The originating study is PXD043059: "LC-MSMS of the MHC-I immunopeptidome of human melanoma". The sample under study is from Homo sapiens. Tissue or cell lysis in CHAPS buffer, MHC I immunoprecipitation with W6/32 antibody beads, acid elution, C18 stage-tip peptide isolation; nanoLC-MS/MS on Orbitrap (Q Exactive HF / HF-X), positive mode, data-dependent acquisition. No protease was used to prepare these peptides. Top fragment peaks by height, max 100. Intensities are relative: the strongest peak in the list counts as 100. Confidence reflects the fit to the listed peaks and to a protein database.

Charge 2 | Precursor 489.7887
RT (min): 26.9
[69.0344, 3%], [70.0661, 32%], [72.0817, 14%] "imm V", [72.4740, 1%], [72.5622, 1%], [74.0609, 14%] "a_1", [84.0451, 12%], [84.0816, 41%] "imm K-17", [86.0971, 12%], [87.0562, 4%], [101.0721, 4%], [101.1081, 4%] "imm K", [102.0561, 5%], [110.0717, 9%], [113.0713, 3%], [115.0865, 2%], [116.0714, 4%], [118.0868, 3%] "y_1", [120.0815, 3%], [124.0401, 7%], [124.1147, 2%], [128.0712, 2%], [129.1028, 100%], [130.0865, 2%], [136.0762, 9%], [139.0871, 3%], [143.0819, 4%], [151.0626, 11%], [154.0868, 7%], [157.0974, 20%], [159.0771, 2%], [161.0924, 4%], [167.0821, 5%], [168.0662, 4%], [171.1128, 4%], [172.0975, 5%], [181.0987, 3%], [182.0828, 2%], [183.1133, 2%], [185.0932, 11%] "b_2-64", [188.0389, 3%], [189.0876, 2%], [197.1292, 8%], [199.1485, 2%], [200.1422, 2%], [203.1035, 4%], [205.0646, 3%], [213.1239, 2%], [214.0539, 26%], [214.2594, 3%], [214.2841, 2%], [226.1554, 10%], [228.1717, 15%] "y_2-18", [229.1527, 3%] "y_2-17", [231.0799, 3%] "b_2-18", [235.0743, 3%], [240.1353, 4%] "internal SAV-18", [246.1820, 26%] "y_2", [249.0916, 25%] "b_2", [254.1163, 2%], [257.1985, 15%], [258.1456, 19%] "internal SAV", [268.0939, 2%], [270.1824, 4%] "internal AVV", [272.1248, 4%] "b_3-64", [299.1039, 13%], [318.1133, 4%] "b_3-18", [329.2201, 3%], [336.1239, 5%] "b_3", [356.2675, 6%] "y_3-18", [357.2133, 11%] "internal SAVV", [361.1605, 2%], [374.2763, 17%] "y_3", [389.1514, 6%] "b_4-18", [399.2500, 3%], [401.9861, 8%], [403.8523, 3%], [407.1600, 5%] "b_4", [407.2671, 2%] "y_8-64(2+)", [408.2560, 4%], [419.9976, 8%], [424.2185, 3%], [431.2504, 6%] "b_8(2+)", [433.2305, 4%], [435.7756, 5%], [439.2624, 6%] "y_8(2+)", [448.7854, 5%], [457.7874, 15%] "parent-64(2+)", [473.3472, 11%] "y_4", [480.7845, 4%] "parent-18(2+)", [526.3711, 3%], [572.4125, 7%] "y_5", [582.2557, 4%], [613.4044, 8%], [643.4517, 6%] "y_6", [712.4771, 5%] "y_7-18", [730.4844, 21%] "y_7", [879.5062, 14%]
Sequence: TM[+15.9949]SAVVKKV (99%)
Modified residues: oxidation on M2; Calculated mass: 977.5580 Da; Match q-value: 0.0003; Taxon: Homo sapiens; Measured neutral mass: 977.563 Da